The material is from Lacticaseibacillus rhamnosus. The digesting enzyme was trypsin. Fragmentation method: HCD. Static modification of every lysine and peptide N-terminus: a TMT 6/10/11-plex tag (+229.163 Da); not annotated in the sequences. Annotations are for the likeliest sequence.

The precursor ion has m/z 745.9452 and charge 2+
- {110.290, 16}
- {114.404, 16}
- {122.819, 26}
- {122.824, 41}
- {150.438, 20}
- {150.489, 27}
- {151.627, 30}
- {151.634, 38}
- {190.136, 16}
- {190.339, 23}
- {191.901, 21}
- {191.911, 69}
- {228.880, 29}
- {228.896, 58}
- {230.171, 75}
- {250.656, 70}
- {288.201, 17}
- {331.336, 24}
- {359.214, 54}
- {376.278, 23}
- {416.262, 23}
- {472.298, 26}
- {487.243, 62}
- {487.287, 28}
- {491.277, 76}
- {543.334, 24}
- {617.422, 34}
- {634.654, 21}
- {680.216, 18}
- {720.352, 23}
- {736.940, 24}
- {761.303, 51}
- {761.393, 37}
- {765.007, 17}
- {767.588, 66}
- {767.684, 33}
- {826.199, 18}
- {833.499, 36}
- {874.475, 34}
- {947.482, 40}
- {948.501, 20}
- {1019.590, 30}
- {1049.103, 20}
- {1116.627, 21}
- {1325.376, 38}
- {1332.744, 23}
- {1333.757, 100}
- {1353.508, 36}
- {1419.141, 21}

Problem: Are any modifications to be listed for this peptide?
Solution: The answer is no.

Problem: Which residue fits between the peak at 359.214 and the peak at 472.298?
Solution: gap=113.084; residue=leucine or isoleucine (L/I); residue mass=113.084

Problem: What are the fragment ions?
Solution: 376.278 = y_1+ +K, 617.422 = y_3+ +LQ, 833.499 = y_5+ +TD, 1019.590 = y_7+ +SV, 359.214 = b_1+ +E, 472.298 = b_2+ +I, 874.475 = b_6+, 736.940 = precursor-H2O++, 230.171 = intact tag

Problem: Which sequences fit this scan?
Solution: EISVTDLQK - 0.98

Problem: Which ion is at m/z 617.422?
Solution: The ion observed at m/z 617.422 is y_3+. It represents the last 3 residues (LQK), charge 1+.